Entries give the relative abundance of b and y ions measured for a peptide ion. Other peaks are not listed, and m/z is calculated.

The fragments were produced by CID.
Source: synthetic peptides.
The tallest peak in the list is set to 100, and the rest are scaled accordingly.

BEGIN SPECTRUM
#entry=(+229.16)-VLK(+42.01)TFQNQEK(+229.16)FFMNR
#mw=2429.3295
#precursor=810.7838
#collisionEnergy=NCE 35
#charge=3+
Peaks
284.139[1] = y4^2
289.162[2] = y2
329.239[25] = b1
357.242[2] = b4^2
420.202[7] = y3
430.776[2] = b5^2
442.323[16] = b2
494.805[2] = b6^2
536.302[28] = y6^2
551.827[4] = b7^2
567.271[12] = y4
600.823[6] = y7^2
612.428[29] = b3
615.856[4] = b8^2
664.853[10] = y8^2
680.377[3] = b9^2
713.476[29] = b4
714.339[29] = y5
721.874[15] = y9^2
785.904[9] = y10^2
859.006[50] = b10^2
860.544[33] = b5
909.962[42] = y12^2
932.540[30] = b11^2
988.603[14] = b6
995.014[47] = y13^2
1006.074[20] = b12^2
1051.556[100] = y14^2
1071.597[24] = y6
1102.646[27] = b7
1128.616[50] = b14^2
1200.640[6] = y7
1230.704[3] = b8
1328.698[3] = y8
1359.747[10] = b9
1442.741[3] = y9
1570.800[2] = y10
1717.868[2] = y11
1818.916[2] = y12
END SPECTRUM

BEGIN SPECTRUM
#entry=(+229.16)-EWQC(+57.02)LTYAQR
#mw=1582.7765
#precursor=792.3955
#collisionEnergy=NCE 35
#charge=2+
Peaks
303.178[4] = y2
359.213[51] = b1
374.215[9] = y3
376.208[8] = y6^2
456.224[1] = y7^2
520.253[9] = y8^2
537.278[24] = y4
545.292[30] = b2
638.326[33] = y5
673.351[52] = b3
751.410[25] = y6
833.381[39] = b4
911.440[50] = y7
946.465[42] = b5
1039.499[50] = y8
1047.513[52] = b6
1210.576[22] = b7
1225.578[100] = y9
1281.614[44] = b8
1409.672[37] = b9
END SPECTRUM

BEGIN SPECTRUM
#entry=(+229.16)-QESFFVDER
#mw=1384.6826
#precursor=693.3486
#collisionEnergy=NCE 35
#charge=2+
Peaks
304.162[46] = y2
358.229[6] = b1
419.188[2] = y3
487.271[11] = b2
518.257[2] = y4
574.303[4] = b3
665.325[4] = y5
721.372[8] = b4
812.394[3] = y6
868.440[13] = b5
899.426[14] = y7
967.509[13] = b6
1028.468[8] = y8
1082.536[100] = b7
1211.578[16] = b8
END SPECTRUM

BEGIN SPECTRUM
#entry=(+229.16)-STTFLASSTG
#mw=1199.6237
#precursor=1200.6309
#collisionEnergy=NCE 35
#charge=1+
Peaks
418.250[4] = b2
519.298[17] = b3
666.366[54] = b4
779.450[83] = b5
850.487[100] = b6
937.519[61] = b7
1024.551[21] = b8
1125.599[18] = b9
END SPECTRUM

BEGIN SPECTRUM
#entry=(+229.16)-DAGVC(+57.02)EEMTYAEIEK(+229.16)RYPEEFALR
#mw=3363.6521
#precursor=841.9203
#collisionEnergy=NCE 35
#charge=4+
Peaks
345.197[11] = b1
416.234[6] = b2
431.227[2] = y7^2
473.256[21] = b3
506.309[17] = y4
513.294[40] = y10^3
572.324[43] = b4
590.809[5] = y9^2
594.003[21] = y12^3
635.351[14] = y5
637.018[5] = y13^3
660.697[8] = y14^3
715.051[19] = y15^3
732.355[24] = b5
748.734[20] = y16^3
764.394[2] = y6
769.438[14] = y10^2
781.057[18] = b16^3
792.414[42] = y17^3
833.959[1] = y11^2
861.446[43] = y7
867.763[4] = b18^3
878.442[7] = y19^3
890.501[21] = y12^2
910.777[29] = b19^3
931.786[5] = y20^3
953.791[43] = b20^3
955.023[33] = y13^2
964.808[4] = y21^3
983.816[15] = y22^3
990.440[100] = b7
1002.814[18] = b21^3
1007.495[24] = y23^3
1024.510[13] = y8
1026.493[15] = b22^3
1064.187[68] = b23^3
1072.073[35] = y15^2
1093.031[12] = b15^2
1121.480[12] = b8
1122.597[68] = y16^2
1171.082[2] = b16^2
1180.611[2] = y9
1188.117[30] = y17^2
1222.528[7] = b9
1252.638[13] = y18^2
1317.160[8] = y19^2
1385.591[1] = b10
1397.175[5] = y20^2
1446.709[1] = y21^2
1456.629[1] = b11
1475.220[1] = y22^2
1585.671[4] = b12
1827.798[5] = b14
END SPECTRUM

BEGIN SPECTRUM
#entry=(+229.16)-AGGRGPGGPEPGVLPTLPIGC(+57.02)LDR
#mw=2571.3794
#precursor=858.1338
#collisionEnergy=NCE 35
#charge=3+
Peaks
286.179[1] = b4^2
301.207[3] = b1
391.727[1] = b7^2
403.230[1] = y3
415.250[2] = b3
420.238[4] = b8^2
468.764[5] = b9^2
472.255[2] = y8^2
522.779[2] = y9^2
533.286[72] = b10^2
563.261[2] = y4
571.351[9] = b4
610.323[30] = b12^2
620.282[6] = y5
628.373[8] = b5
659.857[85] = b13^2
677.382[2] = y12^2
716.399[95] = b14^2
725.426[2] = b6
733.366[4] = y6
754.419[5] = y14^2
764.925[8] = b15^2
782.447[3] = b7
815.449[24] = b16^2
818.940[1] = y15^2
830.419[69] = y7
839.469[11] = b8
871.991[19] = b17^2
895.977[2] = y17^2
920.518[4] = b18^2
924.488[1] = y18^2
936.521[3] = b9
943.503[8] = y8
973.014[1] = y19^2
977.060[8] = b19^2
1001.525[2] = y20^2
1005.570[4] = b20^2
1044.551[8] = y9
1065.564[18] = b10
1079.576[1] = y21^2
1085.586[5] = b21^2
1108.086[1] = y22^2
1136.597[9] = y23^2
1141.603[100] = y10
1142.128[39] = b22^2
1162.617[3] = b11
1199.641[57] = b23^2
1219.638[3] = b12
1254.688[22] = y11
1318.707[11] = b13
1353.756[2] = y12
1410.777[2] = y13
1431.791[18] = b14
1507.830[30] = y14
1742.975[4] = b17
1790.947[3] = y17
END SPECTRUM

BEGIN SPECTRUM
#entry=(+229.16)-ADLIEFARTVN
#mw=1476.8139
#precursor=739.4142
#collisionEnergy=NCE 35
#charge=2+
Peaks
301.207[12] = b1
354.195[1] = y6^2
416.234[77] = b2
418.717[1] = y7^2
489.278[3] = y4
529.318[24] = b3
531.801[3] = y9^2
560.315[9] = y5
573.329[39] = b8^2
589.314[3] = y10^2
623.853[37] = b9^2
642.402[29] = b4
673.388[100] = b10^2
707.383[89] = y6
771.445[53] = b5
836.426[16] = y7
918.513[63] = b6
949.510[13] = y8
989.551[14] = b7
1062.594[43] = y9
1145.652[1] = b8
1177.621[9] = y10
1246.699[1] = b9
END SPECTRUM

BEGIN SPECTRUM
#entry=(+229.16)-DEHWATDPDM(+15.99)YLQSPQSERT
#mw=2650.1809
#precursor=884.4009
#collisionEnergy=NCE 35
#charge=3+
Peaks
276.167[3] = y2
345.197[5] = b1
399.193[5] = b4^2
405.209[2] = y3
434.711[9] = b5^2
474.240[5] = b2
485.235[2] = b6^2
492.241[6] = y4
523.267[2] = y9^2
542.748[37] = b7^2
591.275[1] = b8^2
611.299[19] = b3
620.300[2] = y5
648.788[14] = b9^2
678.317[1] = y11^2
717.353[48] = y6
722.306[19] = b10^2
784.357[54] = y13^2
797.378[11] = b4
804.385[100] = y7
841.870[6] = y14^2
860.380[42] = b12^2
868.415[10] = b5
892.394[6] = y15^2
924.409[47] = b13^2
927.912[4] = y16^2
932.443[33] = y8
967.925[24] = b14^2
969.463[9] = b6
1020.952[7] = y17^2
1045.527[19] = y9
1080.481[9] = b16^2
1084.490[60] = b7
1123.997[3] = b17^2
1154.003[3] = y19^2
1188.518[9] = b18^2
1208.591[9] = y10
1296.569[5] = b9
1355.626[6] = y11
1470.653[2] = y12
1567.706[13] = y13
1682.733[1] = y14
END SPECTRUM

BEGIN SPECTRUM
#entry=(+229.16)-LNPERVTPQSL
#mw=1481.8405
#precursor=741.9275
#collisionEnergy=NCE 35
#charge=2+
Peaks
343.254[35] = b1
420.250[12] = b5^2
444.245[33] = y4
457.297[55] = b2
469.785[3] = b6^2
513.783[2] = y9^2
520.309[22] = b7^2
545.293[10] = y5
554.350[3] = b3
568.835[7] = b8^2
632.864[90] = b9^2
644.361[2] = y6
676.380[100] = b10^2
683.393[48] = b4
800.462[22] = y7
839.494[10] = b5
929.505[3] = y8
938.562[10] = b6
1026.558[62] = y9
1039.610[47] = b7
1140.601[50] = y10
1264.721[3] = b9
END SPECTRUM

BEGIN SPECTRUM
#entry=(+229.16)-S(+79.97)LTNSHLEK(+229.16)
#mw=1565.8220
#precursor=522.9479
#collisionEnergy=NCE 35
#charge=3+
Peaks
309.705[1] = y3^2
376.276[47] = y1
378.234[16] = y4^2
397.169[6] = b1
421.750[17] = y5^2
475.221[35] = b6^2
478.772[22] = y6^2
505.318[100] = y2
529.296[2] = y7^2
531.763[19] = b7^2
585.838[18] = y8^2
596.284[15] = b8^2
611.300[4] = b3
618.402[61] = y3
725.343[10] = b4
755.461[3] = y4
812.375[3] = b5
842.493[2] = y5
949.434[2] = b6
END SPECTRUM